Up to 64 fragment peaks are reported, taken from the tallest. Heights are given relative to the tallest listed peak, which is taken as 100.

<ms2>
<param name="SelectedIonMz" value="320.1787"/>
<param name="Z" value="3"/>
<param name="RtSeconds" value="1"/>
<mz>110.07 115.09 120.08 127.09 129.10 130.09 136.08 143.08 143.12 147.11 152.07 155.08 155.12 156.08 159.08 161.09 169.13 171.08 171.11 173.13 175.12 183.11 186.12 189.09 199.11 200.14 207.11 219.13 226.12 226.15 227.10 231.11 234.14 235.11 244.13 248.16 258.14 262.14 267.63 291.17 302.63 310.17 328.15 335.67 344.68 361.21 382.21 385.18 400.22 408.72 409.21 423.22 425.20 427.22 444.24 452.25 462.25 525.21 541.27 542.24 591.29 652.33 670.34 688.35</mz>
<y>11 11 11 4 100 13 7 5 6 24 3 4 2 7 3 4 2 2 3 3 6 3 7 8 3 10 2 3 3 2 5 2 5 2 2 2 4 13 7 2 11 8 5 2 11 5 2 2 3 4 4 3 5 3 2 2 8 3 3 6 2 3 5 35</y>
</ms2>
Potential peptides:
  AAKPETVDK, firm, 99%
Modifications: none | Elemental formula: C41H71N11O15 | Monoisotopic mass: 957.5131 Da | Intensity explained: 58% | Backbone bonds with an ion: 8 of 8 | Precursor neutral mass: 957.514 Da | Specificity: one end was not made by the enzyme | Order not shown by the fragments: none
Identified fragments:
115.09: a2
127.09: b3-H2O^2
129.10: y1-H2O
130.09: y1-NH3
143.08: b2
147.11: y1
244.13: y2-H2O
262.14: y2
328.15: int(PET)
335.67: y6-H2O^2
344.68: y6^2
361.21: y3
400.22: y7-NH3^2
408.72: y7^2
427.22: int(PETV)
444.24: y8^2
462.25: y4
542.24: int(PETVD)
591.29: y5
670.34: y6-H2O
688.35: y6

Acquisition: The sample was taken from Arabidopsis thaliana. The sample: material: anthers; time: flower stage 12-15; genotype: QQS overexpression (35S:QQS-Flag); extract: anti-FLAG immunoprecipitation. Proteins were digested with trypsin. Fragment spectra were generated by HCD and measured on LTQ.